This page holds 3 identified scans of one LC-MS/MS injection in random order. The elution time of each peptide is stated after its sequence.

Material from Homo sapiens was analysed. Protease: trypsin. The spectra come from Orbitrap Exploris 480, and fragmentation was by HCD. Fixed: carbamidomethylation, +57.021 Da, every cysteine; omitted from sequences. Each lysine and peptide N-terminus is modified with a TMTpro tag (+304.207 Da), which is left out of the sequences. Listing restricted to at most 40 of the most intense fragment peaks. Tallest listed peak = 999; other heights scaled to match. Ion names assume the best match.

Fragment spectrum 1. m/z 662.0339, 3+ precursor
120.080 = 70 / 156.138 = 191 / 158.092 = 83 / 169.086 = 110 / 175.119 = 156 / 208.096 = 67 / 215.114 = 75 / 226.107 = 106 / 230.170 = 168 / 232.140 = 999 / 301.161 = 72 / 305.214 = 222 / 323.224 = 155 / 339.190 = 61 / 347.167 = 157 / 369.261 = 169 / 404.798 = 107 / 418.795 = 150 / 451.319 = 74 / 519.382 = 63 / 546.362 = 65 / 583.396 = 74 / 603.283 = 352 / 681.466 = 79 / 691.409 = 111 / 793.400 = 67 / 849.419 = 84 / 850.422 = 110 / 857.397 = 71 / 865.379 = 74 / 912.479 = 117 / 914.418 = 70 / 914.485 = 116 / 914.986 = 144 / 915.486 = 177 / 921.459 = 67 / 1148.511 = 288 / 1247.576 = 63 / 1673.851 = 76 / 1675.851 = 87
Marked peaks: Imm-F 120.080; y1-NH3 158.092; y1 175.119; y2-NH3 215.114; y2 232.140; whole tag 305.214; y3 347.167; b1^2+ 369.261; b2^2+ 418.795; y5 603.283; b6^2+ 691.409; y7 865.379; y9 1148.511; y10 1247.576
Best match: KVPWFDQQN[Deamidated]GR, 99%
RT (min): 69.8

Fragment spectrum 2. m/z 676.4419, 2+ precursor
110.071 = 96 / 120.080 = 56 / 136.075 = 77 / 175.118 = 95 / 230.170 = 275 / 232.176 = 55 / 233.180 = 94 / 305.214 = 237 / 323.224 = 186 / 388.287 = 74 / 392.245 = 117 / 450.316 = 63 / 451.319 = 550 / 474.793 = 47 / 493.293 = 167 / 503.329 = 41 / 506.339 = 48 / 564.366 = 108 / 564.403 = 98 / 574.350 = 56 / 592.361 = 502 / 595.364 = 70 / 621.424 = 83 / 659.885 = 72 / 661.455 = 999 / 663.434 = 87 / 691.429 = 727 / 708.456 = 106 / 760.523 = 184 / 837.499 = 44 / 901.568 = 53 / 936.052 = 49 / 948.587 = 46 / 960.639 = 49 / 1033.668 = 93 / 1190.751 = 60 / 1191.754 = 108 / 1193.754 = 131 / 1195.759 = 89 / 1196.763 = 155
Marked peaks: whole tag 305.214; b1 392.245; y1 451.319; b2 493.293; a3 564.366; y2 564.403; b3-H2O 574.350; b3 592.361; y3 661.455; a4 663.434; b4 691.429; y4 760.523; b6 901.568; y6 960.639
Best match: STVVPLK, 99%
RT (min): 66.8

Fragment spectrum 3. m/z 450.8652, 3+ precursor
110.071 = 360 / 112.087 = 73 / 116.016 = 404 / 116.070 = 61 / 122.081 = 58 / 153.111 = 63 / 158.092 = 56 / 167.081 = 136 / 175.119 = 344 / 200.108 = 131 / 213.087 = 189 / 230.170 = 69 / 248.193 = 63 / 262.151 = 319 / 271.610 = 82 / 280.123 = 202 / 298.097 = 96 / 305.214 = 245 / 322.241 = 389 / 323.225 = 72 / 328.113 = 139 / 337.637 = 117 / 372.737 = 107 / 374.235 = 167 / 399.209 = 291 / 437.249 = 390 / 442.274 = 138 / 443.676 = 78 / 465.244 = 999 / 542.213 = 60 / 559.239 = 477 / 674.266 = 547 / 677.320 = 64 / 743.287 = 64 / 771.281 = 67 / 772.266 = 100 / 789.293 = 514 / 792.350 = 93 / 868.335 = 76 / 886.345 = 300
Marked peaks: Imm-H 110.071; Imm-R-NH3 112.087; y1-NH3 158.092; y1 175.119; y3^2+ 200.108; int PN[Deamidated] 213.087; y2 262.151; y4-NH3^2+ 271.610; y4^2+ 280.123; int CH 298.097; whole tag 305.214; int PN[Deamidated]D 328.113; y5^2+ 337.637; y3 399.209; a1 437.249; y7^2+ 443.676; b1 465.244; y4-NH3 542.213; y4 559.239; y5 674.266; b3 677.320; y6-H2O 771.281; y6-NH3 772.266; y6 789.293; b4 792.350; y7-H2O 868.335; y7 886.345
Best match: CPN[Deamidated]DCHSR, 99%
RT (min): 17.8